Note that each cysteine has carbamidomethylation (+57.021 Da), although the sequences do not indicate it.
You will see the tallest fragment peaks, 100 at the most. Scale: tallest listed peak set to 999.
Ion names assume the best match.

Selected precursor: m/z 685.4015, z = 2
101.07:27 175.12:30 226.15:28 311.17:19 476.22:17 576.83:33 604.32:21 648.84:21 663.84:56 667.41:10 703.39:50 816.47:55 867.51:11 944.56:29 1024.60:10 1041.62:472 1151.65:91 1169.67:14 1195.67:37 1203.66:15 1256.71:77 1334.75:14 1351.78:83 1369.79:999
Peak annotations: [(1369.79, "precursor"), (1041.62, "y8"), (1256.71, "y10"), (816.47, "y6"), (703.39, "y5"), (1195.67, "b10"), (576.83, "y9-NH3++"), (175.12, "y1"), (944.56, "y7"), (226.15, "PK internal"), (101.07, "imm Q"), (604.32, "y4"), (311.17, "b3-H2O"), (476.22, "y3"), (1169.67, "y9"), (667.41, "b6"), (1024.60, "y8-NH3")]
Potential peptides:
* LSQPKIVKWDR, 99%
Modifications: none
Formula: C63H104N18O16
Cleavages seen: 9 of 10
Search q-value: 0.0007
Order taken from the database: W9-D10

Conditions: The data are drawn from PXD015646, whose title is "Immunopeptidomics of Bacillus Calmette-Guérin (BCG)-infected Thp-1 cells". Recorded for this sample: organism: Homo sapiens infected with Mycobacterium bovis BCG; strain: THP-1; material: macrophage-like cells (PMA-differentiated); treatment: infection with BCG-GFP; extract: HLA class I-bound peptides (W6/32 immunoprecipitation); fraction: pooled odd HPLC fractions. Was there a digestion step? No, the peptides were measured without protease treatment. Measured on Orbitrap Fusion Lumos.